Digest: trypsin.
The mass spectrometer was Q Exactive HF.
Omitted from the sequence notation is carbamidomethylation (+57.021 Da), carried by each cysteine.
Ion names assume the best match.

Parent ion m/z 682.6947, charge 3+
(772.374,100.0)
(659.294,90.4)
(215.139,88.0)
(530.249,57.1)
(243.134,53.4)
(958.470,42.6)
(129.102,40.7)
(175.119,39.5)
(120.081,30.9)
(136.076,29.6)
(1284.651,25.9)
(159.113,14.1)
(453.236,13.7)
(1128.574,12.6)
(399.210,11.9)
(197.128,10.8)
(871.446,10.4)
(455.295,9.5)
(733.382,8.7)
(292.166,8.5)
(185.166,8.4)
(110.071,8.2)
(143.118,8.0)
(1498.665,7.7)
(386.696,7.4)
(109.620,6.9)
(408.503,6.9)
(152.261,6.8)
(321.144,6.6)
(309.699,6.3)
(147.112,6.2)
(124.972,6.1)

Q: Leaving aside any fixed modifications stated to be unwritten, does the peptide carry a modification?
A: No reportable modification.

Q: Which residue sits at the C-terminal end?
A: Arginine, R.

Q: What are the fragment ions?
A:
  175.12 y(1) +R
  399.21 y(3) +SH
  530.25 y(4) +M
  659.29 y(5) +E
  772.37 y(6) +L
  386.70 y(6) 2+
  871.45 y(7) +V
  958.47 y(8) +S
  1128.57 y(10) +GI
  243.13 b(2) +EL
  321.14 y(5)-H2O 2+
  453.24 b(4)-H2O
  215.14 a(2)
  292.17 YK internal
  110.07 immonium H
  136.08 immonium Y

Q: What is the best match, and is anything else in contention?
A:
- ELLDYKGVGISVLEMSHR (confident, 99%)